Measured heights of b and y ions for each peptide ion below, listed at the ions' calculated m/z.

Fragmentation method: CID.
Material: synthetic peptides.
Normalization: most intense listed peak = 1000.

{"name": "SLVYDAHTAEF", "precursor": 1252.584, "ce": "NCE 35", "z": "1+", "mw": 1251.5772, "ms2": [[604.273, 120, "y5"], [649.319, 20, "b6"], [675.310, 100, "y6"], [786.378, 280, "b7"], [790.337, 60, "y7"], [887.426, 470, "b8"], [953.400, 80, "y8"], [958.463, 380, "b9"], [1052.468, 40, "y9"], [1087.505, 1000, "b10"]]}

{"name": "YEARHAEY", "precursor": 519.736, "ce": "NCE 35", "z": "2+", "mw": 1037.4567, "ms2": [[182.081, 40, "y1"], [293.113, 220, "b2"], [311.124, 10, "y2"], [329.159, 30, "b5^2"], [338.164, 10, "y5^2"], [364.150, 160, "b3"], [373.683, 80, "y6^2"], [382.161, 10, "y3"], [429.199, 1000, "b7^2"], [438.204, 150, "y7^2"], [657.310, 110, "b5"], [675.321, 30, "y5"], [728.347, 190, "b6"], [746.358, 230, "y6"], [857.390, 50, "b7"], [875.401, 30, "y7"]]}

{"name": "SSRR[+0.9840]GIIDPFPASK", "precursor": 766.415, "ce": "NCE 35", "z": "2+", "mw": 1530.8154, "ms2": [[234.145, 10, "y2"], [402.235, 200, "y4"], [488.258, 10, "b4"], [549.303, 20, "y5"], [601.332, 10, "y11^2"], [646.356, 990, "y6"], [658.363, 20, "b6"], [693.362, 10, "b13^2"], [771.447, 10, "b7"], [874.467, 20, "y8"], [886.474, 1000, "b8"], [1044.572, 30, "y10"], [1130.595, 140, "b10"], [1298.685, 20, "b12"], [1357.759, 20, "y12"], [1385.717, 10, "b13"]]}

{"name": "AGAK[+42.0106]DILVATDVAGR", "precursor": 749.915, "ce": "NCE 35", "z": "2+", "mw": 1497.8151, "ms2": [[232.140, 40, "y2"], [303.178, 60, "y3"], [370.208, 70, "b4"], [402.246, 90, "y4"], [485.235, 100, "b5"], [517.273, 190, "y5"], [598.320, 220, "b6"], [618.321, 370, "y6"], [650.367, 60, "y12^2"], [685.886, 40, "y13^2"], [689.358, 1000, "y7"], [711.404, 340, "b7"], [714.396, 10, "y14^2"], [788.426, 630, "y8"], [810.472, 500, "b8"], [881.509, 210, "b9"], [901.510, 650, "y9"], [982.557, 90, "b10"], [1014.594, 180, "y10"], [1097.584, 60, "b11"], [1129.621, 260, "y11"], [1196.652, 80, "b12"], [1267.689, 100, "b13"], [1324.711, 20, "b14"]]}

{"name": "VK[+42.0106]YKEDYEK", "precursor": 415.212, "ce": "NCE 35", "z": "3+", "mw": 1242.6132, "ms2": [[135.594, 20, "b2^2"], [147.113, 40, "y1"], [270.181, 170, "b2"], [276.155, 20, "y2"], [281.173, 20, "b4^2"], [345.695, 30, "b5^2"], [403.208, 140, "b6^2"], [406.195, 90, "y6^2"], [433.245, 40, "b3"], [439.219, 100, "y3"], [484.740, 20, "b7^2"], [487.727, 1000, "y7^2"], [549.261, 70, "b8^2"], [554.246, 80, "y4"], [572.780, 510, "y8^2"], [683.288, 100, "y5"], [805.409, 10, "b6"], [968.472, 10, "b7"]]}

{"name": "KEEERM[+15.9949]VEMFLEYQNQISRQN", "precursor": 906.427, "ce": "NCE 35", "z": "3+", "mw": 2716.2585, "ms2": [[387.187, 10, "b3"], [417.220, 130, "y3"], [430.223, 10, "y7^2"], [494.252, 30, "y8^2"], [504.252, 400, "y4"], [516.230, 50, "b4"], [575.784, 40, "y9^2"], [589.763, 40, "b9^2"], [617.337, 280, "y5"], [640.305, 20, "y10^2"], [663.297, 160, "b10^2"], [672.331, 60, "b5"], [696.847, 20, "y11^2"], [719.839, 470, "b11^2"], [745.395, 160, "y6"], [770.381, 40, "y12^2"], [784.360, 750, "b12^2"], [835.901, 60, "y13^2"], [859.438, 450, "y7"], [865.892, 470, "b13^2"], [918.435, 10, "b7"], [929.921, 500, "b14^2"], [949.957, 30, "y15^2"], [986.943, 130, "b15^2"], [987.497, 490, "y8"], [1023.475, 20, "y16^2"], [1047.478, 10, "b8"], [1050.972, 520, "b16^2"], [1101.525, 70, "y17^2"], [1107.514, 1000, "b17^2"], [1150.560, 400, "y9"], [1166.047, 30, "y18^2"], [1178.518, 40, "b9"], [1229.080, 750, "b19^2"], [1230.568, 580, "y19^2"], [1279.603, 150, "y10"], [1293.110, 230, "b20^2"], [1295.089, 180, "y20^2"], [1325.586, 30, "b10"], [1392.687, 30, "y11"], [1438.671, 70, "b11"], [1539.755, 20, "y12"], [1567.713, 40, "b12"], [1730.776, 10, "b13"]]}

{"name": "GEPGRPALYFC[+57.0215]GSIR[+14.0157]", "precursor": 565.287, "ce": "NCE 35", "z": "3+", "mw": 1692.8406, "ms2": [[187.071, 69, "b2"], [302.219, 69, "y2"], [303.655, 103, "y5^2"], [377.189, 172, "y6^2"], [389.251, 34, "y3"], [446.272, 172, "y4"], [458.721, 69, "y7^2"], [471.246, 241, "b9^2"], [497.247, 69, "b5"], [515.263, 34, "y8^2"], [544.780, 310, "b10^2"], [550.781, 69, "y9^2"], [599.308, 34, "y10^2"], [606.303, 172, "y5"], [624.795, 138, "b11^2"], [653.306, 34, "b12^2"], [677.358, 34, "y11^2"], [705.869, 69, "y12^2"], [753.371, 138, "y6"], [754.396, 1000, "y13^2"], [778.421, 69, "b8"], [941.484, 69, "b9"]]}

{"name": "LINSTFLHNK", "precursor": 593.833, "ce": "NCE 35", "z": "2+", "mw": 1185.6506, "ms2": [[227.175, 170, "b2"], [261.156, 120, "y2"], [329.687, 20, "y5^2"], [341.218, 80, "b3"], [380.211, 40, "y6^2"], [398.215, 210, "y3"], [423.727, 30, "y7^2"], [428.250, 40, "b4"], [463.758, 70, "b8^2"], [480.749, 830, "y8^2"], [511.299, 210, "y4"], [529.298, 70, "b5"], [537.291, 290, "y9^2"], [658.367, 320, "y5"], [676.366, 130, "b6"], [759.415, 200, "y6"], [789.451, 80, "b7"], [846.447, 280, "y7"], [926.509, 210, "b8"], [960.490, 1000, "y8"], [1040.552, 60, "b9"], [1073.574, 20, "y9"]]}

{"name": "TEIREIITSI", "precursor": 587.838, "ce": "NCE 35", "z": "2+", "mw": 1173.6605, "ms2": [[219.134, 230, "y2"], [231.098, 50, "b2"], [320.182, 330, "y3"], [344.182, 10, "b3"], [371.708, 20, "b6^2"], [428.250, 30, "b7^2"], [433.266, 170, "y4"], [472.792, 20, "y8^2"], [478.774, 110, "b8^2"], [500.283, 60, "b4"], [522.290, 360, "b9^2"], [546.350, 20, "y5"], [629.325, 30, "b5"], [675.392, 20, "y6"], [742.409, 400, "b6"], [831.493, 30, "y7"], [855.493, 1000, "b7"], [944.578, 120, "y8"], [956.541, 520, "b8"], [1043.573, 90, "b9"]]}

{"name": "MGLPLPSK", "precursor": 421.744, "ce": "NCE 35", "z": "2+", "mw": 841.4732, "ms2": [[189.069, 190, "b2"], [302.153, 510, "b3"], [327.713, 80, "y6^2"], [331.198, 80, "y3"], [399.206, 10, "b4"], [444.282, 10, "y4"], [512.290, 60, "b5"], [541.334, 1000, "y5"], [654.419, 80, "y6"], [711.440, 230, "y7"]]}

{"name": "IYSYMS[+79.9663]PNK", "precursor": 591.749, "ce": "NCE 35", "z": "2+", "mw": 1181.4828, "ms2": [[277.155, 270, "b2"], [358.208, 50, "y3"], [364.187, 80, "b3"], [453.675, 10, "y7^2"], [525.207, 130, "y4"], [527.250, 50, "b4"], [535.207, 90, "y8^2"], [656.247, 90, "y5"], [658.291, 40, "b5"], [819.311, 120, "y6"], [825.289, 10, "b6"], [906.343, 1000, "y7"], [1036.385, 20, "b8"], [1069.406, 60, "y8"]]}

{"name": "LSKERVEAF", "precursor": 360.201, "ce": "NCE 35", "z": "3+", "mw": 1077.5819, "ms2": [[166.086, 150, "y1"], [201.123, 20, "b2"], [237.123, 20, "y2"], [421.740, 60, "b7^2"], [439.740, 30, "y7^2"], [457.259, 1000, "b8^2"], [483.256, 110, "y8^2"], [713.430, 20, "b6"]]}